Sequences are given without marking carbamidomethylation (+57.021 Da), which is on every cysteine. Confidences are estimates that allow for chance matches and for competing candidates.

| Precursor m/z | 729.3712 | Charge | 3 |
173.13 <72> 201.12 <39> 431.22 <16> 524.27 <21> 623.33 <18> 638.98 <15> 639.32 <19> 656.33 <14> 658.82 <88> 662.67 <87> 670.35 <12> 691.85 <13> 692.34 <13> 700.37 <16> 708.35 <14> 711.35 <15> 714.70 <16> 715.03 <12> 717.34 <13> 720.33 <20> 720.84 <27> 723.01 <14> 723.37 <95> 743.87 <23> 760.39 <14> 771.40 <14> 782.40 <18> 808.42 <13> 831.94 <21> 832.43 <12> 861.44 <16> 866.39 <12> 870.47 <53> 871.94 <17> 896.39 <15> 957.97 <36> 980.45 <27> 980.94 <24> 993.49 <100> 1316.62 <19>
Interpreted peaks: 524.27 -> y3 +WYR; 623.33 -> y4 +V; 760.39 -> y5 +H; 861.44 -> y6 +T; 431.22 -> y6²⁺; 1316.62 -> y10; 658.82 -> y10²⁺; 708.35 -> y11²⁺ +V; 743.87 -> y12²⁺ +A; 871.94 -> y14²⁺ +QK; 957.97 -> y16²⁺ +GD; 638.98 -> y16³⁺; 993.49 -> y17²⁺ +A; 662.67 -> y17³⁺; 201.12 -> b2 +SI; 700.37 -> b7; 771.40 -> b8 +A; 870.47 -> b9 +V; 782.40 -> b15²⁺; 831.94 -> b16²⁺ +V; 173.13 -> a2; 723.37 -> precursor-H2O³⁺; 639.32 -> y16³⁺ 13C
Possible peptides: {"SIAGDQKAVPTQETHVWYR": "very high"}
Molecular formula: C97H148N28O30
Precursor error: +0.1 ppm
Explained intensity: 75%
Residues the ladder does not order: S1-I2, G4-D5, Q6-K7, P10-E13, W17-R19

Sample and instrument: Conditions of this sample: run type: standard. Method used for fragmentation: HCD. Origin: chemical peptide synthesis.